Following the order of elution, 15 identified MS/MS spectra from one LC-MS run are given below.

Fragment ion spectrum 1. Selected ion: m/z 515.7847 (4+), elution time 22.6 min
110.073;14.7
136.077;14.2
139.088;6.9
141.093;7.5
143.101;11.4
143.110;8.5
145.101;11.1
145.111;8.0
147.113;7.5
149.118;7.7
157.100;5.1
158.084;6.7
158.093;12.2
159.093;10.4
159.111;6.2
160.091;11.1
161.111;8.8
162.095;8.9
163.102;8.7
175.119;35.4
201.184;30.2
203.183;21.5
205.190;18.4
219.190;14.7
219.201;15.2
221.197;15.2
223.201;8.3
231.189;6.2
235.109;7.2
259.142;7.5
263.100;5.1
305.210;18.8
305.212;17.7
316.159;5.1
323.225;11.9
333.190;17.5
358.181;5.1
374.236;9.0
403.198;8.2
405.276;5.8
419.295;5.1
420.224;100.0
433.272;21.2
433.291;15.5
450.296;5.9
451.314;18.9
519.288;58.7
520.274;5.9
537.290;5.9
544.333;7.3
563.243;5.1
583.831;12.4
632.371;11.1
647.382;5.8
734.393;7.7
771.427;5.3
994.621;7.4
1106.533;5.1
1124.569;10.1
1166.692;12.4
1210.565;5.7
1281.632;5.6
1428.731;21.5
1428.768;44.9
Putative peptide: [+304.2054]-QK[+304.2054]EGDFDIVSGTR - firm, 99%
Molecular formula: C75[13C]14H146N24[15N]2O29
Species: Felis catus
Fragment ions: 175.119 [y1]; 333.190 [y3]; 420.224 [y4]; 519.288 [y5]; 632.371 [y6]; 433.272 [b1]; 433.291 [b2^2+]; 994.621 [b3]; 583.831 [b5^2+]; 1428.768 [b7]; 771.427 [b8^2+]; 158.093 [y1-NH3]; 259.142 [y2-NH3]; 316.159 [y3-NH3]; 403.198 [y4-NH3]; 405.276 [a1]; 305.212 [intact tag]

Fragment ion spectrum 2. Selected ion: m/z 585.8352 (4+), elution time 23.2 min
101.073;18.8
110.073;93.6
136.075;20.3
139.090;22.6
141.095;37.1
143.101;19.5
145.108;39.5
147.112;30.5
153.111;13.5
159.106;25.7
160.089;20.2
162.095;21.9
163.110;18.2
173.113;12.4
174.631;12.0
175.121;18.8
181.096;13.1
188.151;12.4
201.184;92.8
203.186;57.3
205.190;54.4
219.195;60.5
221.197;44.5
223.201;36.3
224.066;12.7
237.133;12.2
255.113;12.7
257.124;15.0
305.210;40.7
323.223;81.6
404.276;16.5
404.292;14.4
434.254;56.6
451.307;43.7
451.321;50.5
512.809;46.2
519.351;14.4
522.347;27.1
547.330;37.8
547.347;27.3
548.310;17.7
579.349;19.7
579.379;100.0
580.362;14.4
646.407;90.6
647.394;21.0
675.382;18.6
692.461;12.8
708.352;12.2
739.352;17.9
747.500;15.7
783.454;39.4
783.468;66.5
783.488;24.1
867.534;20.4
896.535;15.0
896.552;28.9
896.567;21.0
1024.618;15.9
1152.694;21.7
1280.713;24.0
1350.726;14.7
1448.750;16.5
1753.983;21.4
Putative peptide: [+304.2054]-EAAQAIFPSMARALQK[+304.2054] - good, 90%
Molecular formula: C90[13C]14H174N28[15N]2O28S
Species: Felis catus
Fragment ions: 451.321 [y1]; 579.379 [y2]; 692.461 [y3]; 783.454 [y11^2+]; 434.254 [b1]; 1350.726 [b10]; 101.073 [Q immonium]

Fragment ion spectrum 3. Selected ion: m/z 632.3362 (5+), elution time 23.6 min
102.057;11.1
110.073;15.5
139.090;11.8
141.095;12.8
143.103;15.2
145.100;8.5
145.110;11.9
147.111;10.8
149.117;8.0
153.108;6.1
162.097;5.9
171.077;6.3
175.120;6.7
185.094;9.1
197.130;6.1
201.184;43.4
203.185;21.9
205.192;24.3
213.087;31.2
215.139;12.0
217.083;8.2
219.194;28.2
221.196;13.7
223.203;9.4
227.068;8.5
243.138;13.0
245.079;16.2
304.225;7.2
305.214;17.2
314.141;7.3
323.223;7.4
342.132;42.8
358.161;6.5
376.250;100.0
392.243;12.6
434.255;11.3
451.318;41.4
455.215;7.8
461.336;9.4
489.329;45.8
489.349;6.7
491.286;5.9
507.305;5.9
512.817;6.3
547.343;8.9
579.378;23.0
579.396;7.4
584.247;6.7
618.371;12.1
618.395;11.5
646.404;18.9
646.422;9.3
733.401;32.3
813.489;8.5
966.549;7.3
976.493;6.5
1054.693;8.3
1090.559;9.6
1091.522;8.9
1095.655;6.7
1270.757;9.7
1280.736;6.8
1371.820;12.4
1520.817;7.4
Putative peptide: [+304.2054]-AIEDEGGNPDEIEITSEGNK[+304.2054]K[+304.2054] - good, 90%
Molecular formula: C113[13C]21H221N34[15N]3O49
Species: Felis catus
Fragment ions: 451.318 [y1]; 1054.693 [y4]; 1270.757 [y6]; 1371.820 [y7]; 376.250 [b1]; 489.329 [b2]; 618.371 [b3]; 733.401 [b4]; 976.493 [b7]; 461.336 [a2]; 342.132 [internal PDE]; 358.161 [internal IED]; 455.215 [internal PDEI]; 305.214 [intact tag]

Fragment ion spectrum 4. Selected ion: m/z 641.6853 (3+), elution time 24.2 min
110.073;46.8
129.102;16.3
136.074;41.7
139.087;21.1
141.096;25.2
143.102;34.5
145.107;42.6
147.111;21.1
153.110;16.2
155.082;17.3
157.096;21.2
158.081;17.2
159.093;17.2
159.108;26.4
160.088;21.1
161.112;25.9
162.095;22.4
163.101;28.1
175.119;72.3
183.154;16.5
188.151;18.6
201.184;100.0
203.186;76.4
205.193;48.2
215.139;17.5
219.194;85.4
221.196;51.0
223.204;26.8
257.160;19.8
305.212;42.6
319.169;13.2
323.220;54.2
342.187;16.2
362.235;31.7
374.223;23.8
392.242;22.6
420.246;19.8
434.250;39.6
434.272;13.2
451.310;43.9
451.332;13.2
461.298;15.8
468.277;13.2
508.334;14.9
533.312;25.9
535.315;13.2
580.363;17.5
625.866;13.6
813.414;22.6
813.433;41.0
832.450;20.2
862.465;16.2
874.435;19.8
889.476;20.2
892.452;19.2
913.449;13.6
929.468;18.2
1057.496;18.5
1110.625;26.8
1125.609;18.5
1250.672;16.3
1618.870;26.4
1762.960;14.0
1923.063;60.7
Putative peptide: [+304.2054]-EK[+304.2054]EDGTFSFVR - good, 90%
Molecular formula: C72[13C]14H135N21[15N]2O26
Species: Felis catus
Fragment ions: 175.119 [y1]; 813.433 [y7]; 1057.496 [y9]; 1110.625 [b4]; 257.160 [y2-NH3]; 305.212 [intact tag]

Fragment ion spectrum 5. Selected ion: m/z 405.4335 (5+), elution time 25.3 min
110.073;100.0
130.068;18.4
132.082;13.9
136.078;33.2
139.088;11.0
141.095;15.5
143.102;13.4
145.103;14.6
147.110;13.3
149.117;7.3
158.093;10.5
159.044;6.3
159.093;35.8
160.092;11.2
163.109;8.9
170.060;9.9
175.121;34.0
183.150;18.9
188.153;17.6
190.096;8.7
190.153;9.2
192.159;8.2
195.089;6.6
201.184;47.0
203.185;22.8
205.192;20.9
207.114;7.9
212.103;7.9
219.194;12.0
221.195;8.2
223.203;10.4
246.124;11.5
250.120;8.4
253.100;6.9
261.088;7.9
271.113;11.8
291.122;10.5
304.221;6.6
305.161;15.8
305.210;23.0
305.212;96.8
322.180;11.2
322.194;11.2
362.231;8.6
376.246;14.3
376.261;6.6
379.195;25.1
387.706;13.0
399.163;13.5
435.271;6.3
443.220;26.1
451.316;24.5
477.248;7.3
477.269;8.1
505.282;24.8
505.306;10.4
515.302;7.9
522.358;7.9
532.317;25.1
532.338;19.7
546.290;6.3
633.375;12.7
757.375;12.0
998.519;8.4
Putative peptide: [+304.2054]-AEHDQLLLNYAK[+304.2054] - firm, 99%
Molecular formula: C77[13C]14H147N23[15N]2O26
Species: Felis catus
Fragment ions: 451.316 [y1]; 522.358 [y2]; 376.246 [b1]; 757.375 [b4]; 379.195 [b4^2+]; 443.220 [b5^2+]; 998.519 [b6]; 110.073 [H immonium]; 136.078 [Y immonium]; 305.212 [intact tag]

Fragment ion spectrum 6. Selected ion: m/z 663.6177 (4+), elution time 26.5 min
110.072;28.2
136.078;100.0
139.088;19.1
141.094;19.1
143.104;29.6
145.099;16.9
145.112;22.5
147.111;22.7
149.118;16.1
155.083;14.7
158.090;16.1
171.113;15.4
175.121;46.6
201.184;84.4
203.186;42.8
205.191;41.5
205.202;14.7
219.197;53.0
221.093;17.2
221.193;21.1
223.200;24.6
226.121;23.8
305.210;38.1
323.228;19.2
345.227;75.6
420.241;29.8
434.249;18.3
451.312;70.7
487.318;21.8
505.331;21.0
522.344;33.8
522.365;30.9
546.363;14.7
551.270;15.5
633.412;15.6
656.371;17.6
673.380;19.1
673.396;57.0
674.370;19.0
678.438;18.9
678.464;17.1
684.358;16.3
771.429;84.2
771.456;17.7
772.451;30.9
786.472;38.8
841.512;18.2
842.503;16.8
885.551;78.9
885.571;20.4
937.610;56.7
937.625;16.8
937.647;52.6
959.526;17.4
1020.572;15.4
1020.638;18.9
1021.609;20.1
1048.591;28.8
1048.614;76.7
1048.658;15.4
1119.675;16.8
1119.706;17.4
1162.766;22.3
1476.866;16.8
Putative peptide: [+304.2054]-SLK[+304.2054]PGALSNSESTPTIDGLR - good, 90%
Molecular formula: C100[13C]14H195N31[15N]2O38
Species: Felis catus
Fragment ions: 175.121 [y1]; 345.227 [y3]; 674.370 [y6]; 771.429 [y7]; 959.526 [y9]; 505.331 [b2]; 937.625 [b3]; 546.363 [b5^2+]; 1162.766 [b6]; 158.090 [y1-NH3]; 656.371 [y6-H2O]; 487.318 [b2-H2O]

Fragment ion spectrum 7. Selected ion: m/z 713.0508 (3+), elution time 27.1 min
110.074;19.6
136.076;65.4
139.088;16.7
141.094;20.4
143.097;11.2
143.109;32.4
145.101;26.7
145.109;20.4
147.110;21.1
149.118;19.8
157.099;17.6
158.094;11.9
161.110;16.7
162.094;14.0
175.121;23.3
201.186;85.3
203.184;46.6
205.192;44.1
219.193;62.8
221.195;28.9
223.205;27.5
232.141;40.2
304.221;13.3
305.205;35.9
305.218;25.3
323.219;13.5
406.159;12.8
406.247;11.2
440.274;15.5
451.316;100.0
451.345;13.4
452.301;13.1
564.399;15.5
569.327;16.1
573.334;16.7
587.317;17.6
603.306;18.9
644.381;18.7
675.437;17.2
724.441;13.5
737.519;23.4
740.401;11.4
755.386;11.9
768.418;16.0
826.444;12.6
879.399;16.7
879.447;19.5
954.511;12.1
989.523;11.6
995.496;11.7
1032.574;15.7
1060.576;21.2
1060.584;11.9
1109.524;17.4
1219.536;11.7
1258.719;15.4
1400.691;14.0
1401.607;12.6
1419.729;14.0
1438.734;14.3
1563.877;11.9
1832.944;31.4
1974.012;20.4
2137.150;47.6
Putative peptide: [+304.2054]-K[+304.2054]YQTEFEEIEGR - firm, 99%
Molecular formula: C81[13C]14H149N23[15N]2O30
Species: Felis catus
Fragment ions: 175.121 [y1]; 232.141 [y2]; 603.306 [y5]; 1109.524 [y9]; 737.519 [b1]; 1258.719 [b5]; 158.094 [y1-NH3]; 1219.536 [y10-H2O]; 2137.150 [precursor]; 136.076 [Y immonium]

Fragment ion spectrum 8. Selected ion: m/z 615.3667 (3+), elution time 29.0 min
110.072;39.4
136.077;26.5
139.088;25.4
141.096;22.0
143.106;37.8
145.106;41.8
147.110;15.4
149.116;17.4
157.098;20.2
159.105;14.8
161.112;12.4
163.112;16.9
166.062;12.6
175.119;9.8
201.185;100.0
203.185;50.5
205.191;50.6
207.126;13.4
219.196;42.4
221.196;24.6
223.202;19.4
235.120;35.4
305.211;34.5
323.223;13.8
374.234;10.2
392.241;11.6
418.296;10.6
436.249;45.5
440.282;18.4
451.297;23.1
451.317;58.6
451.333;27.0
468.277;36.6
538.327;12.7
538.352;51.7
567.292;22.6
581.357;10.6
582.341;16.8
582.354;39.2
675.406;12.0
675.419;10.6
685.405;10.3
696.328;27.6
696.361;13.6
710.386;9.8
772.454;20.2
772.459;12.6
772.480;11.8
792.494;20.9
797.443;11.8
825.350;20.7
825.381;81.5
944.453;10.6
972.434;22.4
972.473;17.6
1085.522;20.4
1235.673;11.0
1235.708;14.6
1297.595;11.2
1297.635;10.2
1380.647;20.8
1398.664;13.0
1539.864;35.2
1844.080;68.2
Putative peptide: [+304.2054]-YLESVRPLMK[+304.2054] - good, 90%
Molecular formula: C70[13C]14H142N20[15N]2O21S
Fragment ions: 451.317 [y1]; 582.354 [y2]; 792.494 [y4]; 468.277 [b1]; 581.357 [b2]; 797.443 [b4]; 440.282 [a1]; 1844.080 [precursor]; 136.077 [Y immonium]; 305.211 [intact tag]

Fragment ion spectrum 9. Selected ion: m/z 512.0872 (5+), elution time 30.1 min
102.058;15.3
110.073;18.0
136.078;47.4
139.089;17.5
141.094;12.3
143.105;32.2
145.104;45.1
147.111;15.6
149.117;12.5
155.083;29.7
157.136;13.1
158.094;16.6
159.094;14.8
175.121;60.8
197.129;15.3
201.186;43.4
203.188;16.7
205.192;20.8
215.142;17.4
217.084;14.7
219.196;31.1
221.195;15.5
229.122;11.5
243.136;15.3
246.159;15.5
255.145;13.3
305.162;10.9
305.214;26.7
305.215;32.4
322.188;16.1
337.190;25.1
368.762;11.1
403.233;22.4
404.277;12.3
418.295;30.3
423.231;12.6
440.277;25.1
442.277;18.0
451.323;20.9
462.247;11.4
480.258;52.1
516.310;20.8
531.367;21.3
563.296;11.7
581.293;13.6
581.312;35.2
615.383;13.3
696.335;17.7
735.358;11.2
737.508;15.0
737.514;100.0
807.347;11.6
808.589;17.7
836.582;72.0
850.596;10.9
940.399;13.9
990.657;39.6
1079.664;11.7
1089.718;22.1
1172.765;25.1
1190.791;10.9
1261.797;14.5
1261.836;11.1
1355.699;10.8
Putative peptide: [+304.2054]-K[+304.2054]VPGVTAIELDEDTGTFR - firm, 99%
Molecular formula: C99[13C]14H186N28[15N]2O36
Species: Felis catus
Fragment ions: 175.121 [y1]; 322.188 [y2]; 423.231 [y3]; 480.258 [y4]; 581.312 [y5]; 696.335 [y6]; 940.399 [y8]; 737.514 [b1]; 836.582 [b2]; 990.657 [b4]; 1089.718 [b5]; 1190.791 [b6]; 1261.797 [b7]; 158.094 [y1-NH3]; 305.162 [y2-NH3]; 462.247 [y4-H2O]; 563.296 [y5-H2O]; 1172.765 [b6-H2O]; 808.589 [a2]; 305.214 [intact tag]

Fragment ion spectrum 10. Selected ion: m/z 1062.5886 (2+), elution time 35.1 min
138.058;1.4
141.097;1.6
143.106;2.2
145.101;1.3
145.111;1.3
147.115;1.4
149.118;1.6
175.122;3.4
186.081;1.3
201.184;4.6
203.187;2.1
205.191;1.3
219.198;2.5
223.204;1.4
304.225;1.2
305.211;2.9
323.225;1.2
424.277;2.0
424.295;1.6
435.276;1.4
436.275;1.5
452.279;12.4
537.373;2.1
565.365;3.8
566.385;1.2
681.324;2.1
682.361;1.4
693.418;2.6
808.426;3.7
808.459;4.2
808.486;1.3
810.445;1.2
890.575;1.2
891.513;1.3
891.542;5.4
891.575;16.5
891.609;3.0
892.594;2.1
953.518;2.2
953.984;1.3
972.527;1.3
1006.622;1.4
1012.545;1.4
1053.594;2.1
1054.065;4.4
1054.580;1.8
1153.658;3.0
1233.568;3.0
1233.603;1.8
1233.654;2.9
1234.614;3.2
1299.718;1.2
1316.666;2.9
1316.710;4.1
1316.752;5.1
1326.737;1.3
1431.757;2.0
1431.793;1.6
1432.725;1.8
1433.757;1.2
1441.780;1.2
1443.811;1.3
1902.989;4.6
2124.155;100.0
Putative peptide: [+304.2054]-FLQDYFDGNLK[+304.2054]R - firm, 99%
Molecular formula: C84[13C]14H150N24[15N]2O26
Species: Felis catus
Fragment ions: 175.122 [y1]; 891.575 [y5]; 1153.658 [y7]; 1316.710 [y8]; 1431.757 [y9]; 452.279 [b1]; 565.365 [b2]; 693.418 [b3]; 808.459 [b4]; 1233.603 [b7]; 1299.718 [y8-NH3]; 953.518 [b5-H2O]; 537.373 [a2]; 1053.594 [precursor-H2O^2+]; 1054.065 [precursor-NH3^2+]; 2124.155 [precursor]; 305.211 [intact tag]

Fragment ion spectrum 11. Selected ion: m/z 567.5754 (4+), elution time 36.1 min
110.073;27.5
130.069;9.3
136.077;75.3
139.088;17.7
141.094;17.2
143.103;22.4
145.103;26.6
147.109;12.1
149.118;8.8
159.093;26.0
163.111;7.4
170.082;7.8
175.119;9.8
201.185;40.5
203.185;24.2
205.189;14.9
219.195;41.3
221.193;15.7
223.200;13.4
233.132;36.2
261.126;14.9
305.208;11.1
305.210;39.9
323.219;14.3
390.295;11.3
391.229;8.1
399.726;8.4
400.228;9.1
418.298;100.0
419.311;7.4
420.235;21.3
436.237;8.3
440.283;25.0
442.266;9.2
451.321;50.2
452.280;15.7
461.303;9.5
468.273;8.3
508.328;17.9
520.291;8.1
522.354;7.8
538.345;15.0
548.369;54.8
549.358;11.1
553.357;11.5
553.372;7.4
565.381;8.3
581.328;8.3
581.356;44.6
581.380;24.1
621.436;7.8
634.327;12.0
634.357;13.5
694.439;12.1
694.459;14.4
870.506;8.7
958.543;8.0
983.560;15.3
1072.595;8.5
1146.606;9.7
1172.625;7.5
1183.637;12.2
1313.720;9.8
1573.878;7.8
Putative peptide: [+304.2054]-IYLPYLQNWSHPK[+304.2054] - firm, 99%
Molecular formula: C95[13C]14H163N25[15N]2O25
Species: Felis catus
Fragment ions: 451.321 [y1]; 548.369 [y2]; 958.543 [y5]; 1072.595 [y6]; 1313.720 [y8]; 418.298 [b1]; 581.356 [b2]; 694.439 [b3]; 1183.637 [y7-NH3]; 390.295 [a1]; 553.372 [a2]; 110.073 [H immonium]; 136.077 [Y immonium]; 159.093 [W immonium]; 305.210 [intact tag]

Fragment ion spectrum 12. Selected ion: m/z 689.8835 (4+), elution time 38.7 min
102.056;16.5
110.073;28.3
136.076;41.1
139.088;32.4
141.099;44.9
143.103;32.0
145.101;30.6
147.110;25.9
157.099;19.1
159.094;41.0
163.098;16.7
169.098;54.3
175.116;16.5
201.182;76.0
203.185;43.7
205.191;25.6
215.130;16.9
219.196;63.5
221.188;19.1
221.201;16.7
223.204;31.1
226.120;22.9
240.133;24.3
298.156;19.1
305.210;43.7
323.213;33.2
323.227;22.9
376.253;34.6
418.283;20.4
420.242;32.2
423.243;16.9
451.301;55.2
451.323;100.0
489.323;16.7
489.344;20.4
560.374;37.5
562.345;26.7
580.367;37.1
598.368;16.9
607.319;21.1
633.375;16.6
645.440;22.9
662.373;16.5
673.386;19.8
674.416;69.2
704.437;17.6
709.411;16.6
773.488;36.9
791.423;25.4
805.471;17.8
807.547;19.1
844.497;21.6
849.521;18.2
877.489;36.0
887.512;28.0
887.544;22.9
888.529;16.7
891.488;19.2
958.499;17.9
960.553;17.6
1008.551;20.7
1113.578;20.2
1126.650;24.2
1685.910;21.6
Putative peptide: [+304.2054]-DLEEVFK[+304.2054]SELSGSFEK[+304.2054] - good, 90%
Molecular formula: C103[13C]21H198N27[15N]3O39
Species: Felis catus
Fragment ions: 451.323 [y1]; 580.367 [y2]; 958.499 [y6]; 420.242 [b1]; 662.373 [b3]; 791.423 [b4]; 1685.910 [b9]; 562.345 [y2-H2O]; 709.411 [y3-H2O]; 891.488 [b10-NH3^2+]; 102.056 [E immonium]

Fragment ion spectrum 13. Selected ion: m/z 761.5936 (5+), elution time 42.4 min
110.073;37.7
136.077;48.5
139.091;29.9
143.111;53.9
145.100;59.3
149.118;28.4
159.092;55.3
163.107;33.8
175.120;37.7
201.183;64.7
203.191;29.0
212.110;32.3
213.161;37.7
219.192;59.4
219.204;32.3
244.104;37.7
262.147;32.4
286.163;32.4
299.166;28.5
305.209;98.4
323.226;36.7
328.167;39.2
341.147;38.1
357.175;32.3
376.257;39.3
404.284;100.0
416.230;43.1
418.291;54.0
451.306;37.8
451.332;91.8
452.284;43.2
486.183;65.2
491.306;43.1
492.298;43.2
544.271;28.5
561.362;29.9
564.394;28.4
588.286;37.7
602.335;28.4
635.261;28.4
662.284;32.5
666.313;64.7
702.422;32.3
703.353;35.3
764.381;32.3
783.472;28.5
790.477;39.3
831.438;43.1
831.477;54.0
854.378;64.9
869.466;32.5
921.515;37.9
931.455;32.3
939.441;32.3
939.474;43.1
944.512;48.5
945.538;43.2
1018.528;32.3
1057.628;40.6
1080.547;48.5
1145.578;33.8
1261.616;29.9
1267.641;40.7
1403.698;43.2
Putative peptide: [+304.2054]-VSPNELILGWYATGHDITEHSVLIHEYYSR - good, 90%
Molecular formula: C167[13C]7H259N44[15N]O51
Species: Felis catus
Fragment ions: 175.120 [y1]; 262.147 [y2]; 588.286 [y4]; 854.378 [y6]; 1080.547 [y8]; 1403.698 [y11]; 931.455 [y15^2+]; 404.284 [b1]; 491.306 [b2]; 702.422 [b4]; 831.438 [b5]; 1057.628 [b7]; 341.147 [internal PNE]; 357.175 [internal NEL]; 110.073 [H immonium]; 136.077 [Y immonium]; 159.092 [W immonium]

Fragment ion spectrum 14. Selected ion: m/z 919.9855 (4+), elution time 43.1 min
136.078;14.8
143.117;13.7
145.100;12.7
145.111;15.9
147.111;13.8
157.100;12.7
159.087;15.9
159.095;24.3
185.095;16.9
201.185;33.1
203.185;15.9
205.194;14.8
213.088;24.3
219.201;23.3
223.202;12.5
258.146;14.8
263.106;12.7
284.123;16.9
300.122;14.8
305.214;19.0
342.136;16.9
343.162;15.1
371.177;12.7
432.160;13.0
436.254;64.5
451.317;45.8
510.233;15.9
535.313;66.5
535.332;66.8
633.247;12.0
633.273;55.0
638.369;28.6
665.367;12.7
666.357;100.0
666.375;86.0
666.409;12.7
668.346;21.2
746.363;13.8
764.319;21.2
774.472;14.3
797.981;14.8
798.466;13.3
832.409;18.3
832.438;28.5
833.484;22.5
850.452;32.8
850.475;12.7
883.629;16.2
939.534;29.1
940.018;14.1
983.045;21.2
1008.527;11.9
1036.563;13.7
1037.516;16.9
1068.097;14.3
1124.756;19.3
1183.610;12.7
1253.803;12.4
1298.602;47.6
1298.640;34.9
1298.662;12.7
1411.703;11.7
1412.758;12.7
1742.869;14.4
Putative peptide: [+304.2054]-MVMPSWFDLMGLSPDAPEDEAGIK[+304.2054]K[+304.2054] - firm, 99%
Molecular formula: C144[13C]21H262N37[15N]3O47S3
Species: Felis catus
Fragment ions: 451.317 [y1]; 883.629 [y2]; 1124.756 [y5]; 1253.803 [y6]; 797.981 [y9^2+]; 833.484 [y10^2+]; 939.534 [y12^2+]; 983.045 [y13^2+]; 1068.097 [y15^2+]; 436.254 [b1]; 535.313 [b2]; 666.357 [b3]; 850.452 [b5]; 1183.610 [b7]; 1298.640 [b8]; 1411.703 [b9]; 832.438 [b5-H2O]; 638.369 [a3]; 258.146 [internal GLS]; 284.123 [internal PDA]; 300.122 [internal SPD]; 633.273 [internal PSWFD]; 305.214 [intact tag]

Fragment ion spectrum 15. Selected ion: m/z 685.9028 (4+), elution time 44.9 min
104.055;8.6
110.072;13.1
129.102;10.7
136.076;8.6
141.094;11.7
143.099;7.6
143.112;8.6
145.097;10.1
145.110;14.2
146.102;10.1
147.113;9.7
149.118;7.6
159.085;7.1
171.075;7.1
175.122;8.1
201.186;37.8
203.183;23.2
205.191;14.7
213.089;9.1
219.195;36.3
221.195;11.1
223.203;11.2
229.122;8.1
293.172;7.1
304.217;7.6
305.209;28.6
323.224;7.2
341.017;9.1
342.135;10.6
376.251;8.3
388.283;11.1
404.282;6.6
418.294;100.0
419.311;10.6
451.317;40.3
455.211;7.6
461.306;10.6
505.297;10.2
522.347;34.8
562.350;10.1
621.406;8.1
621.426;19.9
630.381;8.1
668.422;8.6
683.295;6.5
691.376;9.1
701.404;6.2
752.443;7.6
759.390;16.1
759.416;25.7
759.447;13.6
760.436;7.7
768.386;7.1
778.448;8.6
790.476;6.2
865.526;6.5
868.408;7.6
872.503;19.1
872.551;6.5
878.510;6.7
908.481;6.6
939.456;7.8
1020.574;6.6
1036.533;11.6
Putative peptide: [+304.2054]-IPDEIIDMVK[+304.2054]EEVVAK[+304.2054] - firm, 99%
Molecular formula: C102[13C]21H210N27[15N]3O36S
Species: Felis catus
Fragment ions: 451.317 [y1]; 522.347 [y2]; 621.426 [y3]; 878.510 [y10^2+]; 418.294 [b1]; 630.381 [b3]; 759.416 [b4]; 872.503 [b5]; 455.211 [internal PDEI]; 104.055 [M immonium]

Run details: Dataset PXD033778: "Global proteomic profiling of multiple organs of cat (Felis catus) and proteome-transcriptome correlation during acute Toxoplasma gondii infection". The specimen is from Felis catus. Sample conditions: time: 7 days post-infection. The protease used was trypsin. MS instrument: TripleTOF 5600.